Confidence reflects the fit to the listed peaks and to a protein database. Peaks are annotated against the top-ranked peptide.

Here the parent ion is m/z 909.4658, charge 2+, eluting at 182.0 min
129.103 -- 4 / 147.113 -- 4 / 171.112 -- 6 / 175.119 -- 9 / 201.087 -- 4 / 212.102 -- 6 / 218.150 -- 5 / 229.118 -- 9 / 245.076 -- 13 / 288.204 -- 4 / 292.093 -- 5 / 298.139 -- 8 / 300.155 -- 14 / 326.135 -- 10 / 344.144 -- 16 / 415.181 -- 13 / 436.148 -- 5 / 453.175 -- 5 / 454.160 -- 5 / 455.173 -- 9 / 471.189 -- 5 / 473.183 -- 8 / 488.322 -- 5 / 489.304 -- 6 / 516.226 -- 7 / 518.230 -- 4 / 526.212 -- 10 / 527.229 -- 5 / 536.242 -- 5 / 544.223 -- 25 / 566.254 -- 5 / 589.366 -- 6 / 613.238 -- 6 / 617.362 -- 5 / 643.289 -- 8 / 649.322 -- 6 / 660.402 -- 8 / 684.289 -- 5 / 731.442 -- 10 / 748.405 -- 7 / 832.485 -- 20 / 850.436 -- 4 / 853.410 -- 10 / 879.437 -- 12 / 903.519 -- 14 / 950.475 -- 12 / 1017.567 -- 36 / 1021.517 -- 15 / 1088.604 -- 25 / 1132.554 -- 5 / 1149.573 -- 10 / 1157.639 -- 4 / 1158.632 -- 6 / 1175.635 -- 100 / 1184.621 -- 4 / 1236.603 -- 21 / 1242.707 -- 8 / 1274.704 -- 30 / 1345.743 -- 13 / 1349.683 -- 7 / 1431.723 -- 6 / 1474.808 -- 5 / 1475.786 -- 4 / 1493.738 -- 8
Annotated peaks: 175.119 = y(1)+ +R; 288.204 = y(2)+ +L; 488.322 = y(4)+ +TV; 589.366 = y(5)+ +T; 660.402 = y(6)+ +A; 731.442 = y(7)+ +A; 832.485 = y(8)+ +T; 903.519 = y(9)+ +A; 1017.567 = y(10)+ +N; 1088.604 = y(11)+ +A; 1175.635 = y(12)+ +S; 1274.704 = y(13)+ +V; 1345.743 = y(14)+ +A; 245.076 = b(2)+ +ED; 344.144 = b(3)+ +V; 473.183 = b(4)+ +E; 544.223 = b(5)+ +A; 643.289 = b(6)+ +V; 326.135 = b(3)-H2O+; 455.173 = b(4)-H2O+; 526.212 = b(5)-H2O+; 516.226 = a(5)+; 171.112 = internal AV; 201.087 = internal EA; 229.118 = internal VE; 300.155 = internal VEA; 415.181 = internal DVEA
Peptide call: EDVEAVSANATAATTVLR (confidence 99%)
Calculated monoisotopic mass: 1816.9167 Da
Error: +0.2 ppm
Explained intensity: 64%
Cleavages seen: 15 of 17
Protein's organism: Homo sapiens
Observed mass: 1816.917 Da
Order taken from the database: E1-D2, T15-V16

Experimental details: Species: Homo sapiens. The sample: strain: K562; treatment: none (nuclear proteome); extract: nuclear extract, FASP digest; method: label-free, SAX fractionation; fraction: SAX pH 11. Peptide fragmentation: HCD.